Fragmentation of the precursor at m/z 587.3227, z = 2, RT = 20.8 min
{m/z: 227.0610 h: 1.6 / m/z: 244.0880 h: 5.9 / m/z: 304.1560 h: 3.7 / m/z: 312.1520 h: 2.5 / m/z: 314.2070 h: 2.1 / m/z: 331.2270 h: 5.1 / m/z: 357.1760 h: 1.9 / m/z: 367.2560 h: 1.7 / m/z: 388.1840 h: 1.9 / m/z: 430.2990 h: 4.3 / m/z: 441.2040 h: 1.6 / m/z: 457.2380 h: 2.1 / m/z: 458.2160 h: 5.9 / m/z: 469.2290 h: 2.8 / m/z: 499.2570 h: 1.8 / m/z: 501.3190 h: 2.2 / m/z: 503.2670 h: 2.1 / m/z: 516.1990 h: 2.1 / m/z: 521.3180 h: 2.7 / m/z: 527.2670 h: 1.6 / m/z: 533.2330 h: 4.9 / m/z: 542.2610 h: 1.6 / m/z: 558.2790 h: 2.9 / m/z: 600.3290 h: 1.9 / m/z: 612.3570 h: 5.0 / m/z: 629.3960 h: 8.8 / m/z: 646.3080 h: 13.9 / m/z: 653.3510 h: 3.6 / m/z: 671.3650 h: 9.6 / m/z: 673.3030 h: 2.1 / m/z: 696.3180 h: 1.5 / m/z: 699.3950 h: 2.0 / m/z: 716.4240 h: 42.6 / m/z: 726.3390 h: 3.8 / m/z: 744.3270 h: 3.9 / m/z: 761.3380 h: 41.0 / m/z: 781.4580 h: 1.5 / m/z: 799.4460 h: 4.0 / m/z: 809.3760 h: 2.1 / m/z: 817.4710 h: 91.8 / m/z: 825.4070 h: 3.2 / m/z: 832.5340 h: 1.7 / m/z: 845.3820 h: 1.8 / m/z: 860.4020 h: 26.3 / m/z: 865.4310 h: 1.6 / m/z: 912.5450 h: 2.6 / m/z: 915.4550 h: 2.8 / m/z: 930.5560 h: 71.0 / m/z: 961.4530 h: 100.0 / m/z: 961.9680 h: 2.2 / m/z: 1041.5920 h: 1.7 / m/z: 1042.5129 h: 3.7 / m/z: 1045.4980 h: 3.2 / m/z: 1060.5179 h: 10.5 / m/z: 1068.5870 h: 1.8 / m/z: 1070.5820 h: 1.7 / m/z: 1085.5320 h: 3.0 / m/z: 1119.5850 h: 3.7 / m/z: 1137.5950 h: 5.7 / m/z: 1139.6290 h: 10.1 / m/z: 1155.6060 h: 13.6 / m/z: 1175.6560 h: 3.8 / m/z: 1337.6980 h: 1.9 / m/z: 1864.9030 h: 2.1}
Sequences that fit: {"DQLTSQAVAIK": 0.99}
Modifications: none
Formula: C50H88N14O18
Calculated mass: 1172.6401 Da
Share of listed intensity explained: 46%
Cleavages seen: 7 of 10
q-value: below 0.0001
Protein match: Mitogen-activated protein kinase (PDIGIT_LOCUS7112, A0A9W4UCX6)
Position in protein: 135-145
Measured neutral mass: 1172.631 Da
Residues the ladder does not order: D1-Q2, A9-K11
Peak labels:
331.23,y3+
430.30,y4+
629.40,y6+
716.42,y7+
817.47,y8+
930.56,y9+
244.09,b2+
357.18,b3+
458.22,b4+
673.30,b6+
314.21,y3-NH3+
612.36,y6-NH3+
699.40,y7-NH3+
799.45,y8-H2O+
912.55,y9-H2O+
1041.59,y10-NH3+
227.06,b2-NH3+
441.20,b4-NH3+
726.34,b7-H2O+
825.41,b8-H2O+

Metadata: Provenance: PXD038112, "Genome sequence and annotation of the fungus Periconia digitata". This one is from Periconia digitata. Conditions of this sample: strain: Y3 (CNCM I-4278); material: mycelium. The enzyme used for digestion was trypsin. Run on timsTOF Pro.